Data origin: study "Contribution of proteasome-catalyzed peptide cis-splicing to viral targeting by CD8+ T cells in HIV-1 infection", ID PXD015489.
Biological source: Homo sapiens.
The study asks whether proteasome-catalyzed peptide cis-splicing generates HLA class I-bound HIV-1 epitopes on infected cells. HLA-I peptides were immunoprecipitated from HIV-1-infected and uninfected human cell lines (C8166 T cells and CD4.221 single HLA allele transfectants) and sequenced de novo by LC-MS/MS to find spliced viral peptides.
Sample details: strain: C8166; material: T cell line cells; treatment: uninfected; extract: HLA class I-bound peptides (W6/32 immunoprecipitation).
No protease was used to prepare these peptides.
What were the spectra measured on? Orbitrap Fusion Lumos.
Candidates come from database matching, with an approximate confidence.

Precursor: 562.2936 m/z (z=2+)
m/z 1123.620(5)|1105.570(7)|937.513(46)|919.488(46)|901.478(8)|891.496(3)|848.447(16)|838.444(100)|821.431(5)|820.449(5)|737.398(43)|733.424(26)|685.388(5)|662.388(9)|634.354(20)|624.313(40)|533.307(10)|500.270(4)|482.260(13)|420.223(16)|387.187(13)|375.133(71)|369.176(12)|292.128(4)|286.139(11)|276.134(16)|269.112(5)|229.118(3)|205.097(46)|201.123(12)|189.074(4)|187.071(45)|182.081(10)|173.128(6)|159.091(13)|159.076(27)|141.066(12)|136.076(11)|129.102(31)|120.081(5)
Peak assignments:
136.076 → imm. Y
159.076 → a2
159.091 → imm. W
173.128 → internal VT-CO
187.071 → b2
201.123 → internal VT
205.097 → y1
229.118 → internal EV
276.134 → y2
286.139 → b3
292.128 → internal GYA
369.176 → b4-H2O
387.187 → b4
420.223 → internal KGYA
482.260 → b5-H2O
500.270 → b5
624.313 → y5
685.388 → b7
737.398 → y6
838.444 → y7
848.447 → b8
891.496 → a9
901.478 → b9-H2O
919.488 → b9
937.513 → y8
Suggested sequence: GEVTIKGYAW
Chance of being right: 99%
Lower-ranked matches: none in contention
Modifications: none; Molecular formula: C53H78N12O15; Monoisotopic mass: 1122.5710 Da; Precursor mass error: +1.5 ppm; Cleavages seen: 7 of 9; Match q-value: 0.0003; From protein: Sulfite oxidase, mitochondrial (SUOX, P51687); Protein's organism: Homo sapiens; Precursor neutral mass: 1122.573 Da; Order not shown by the fragments: G1-E2, K6-G7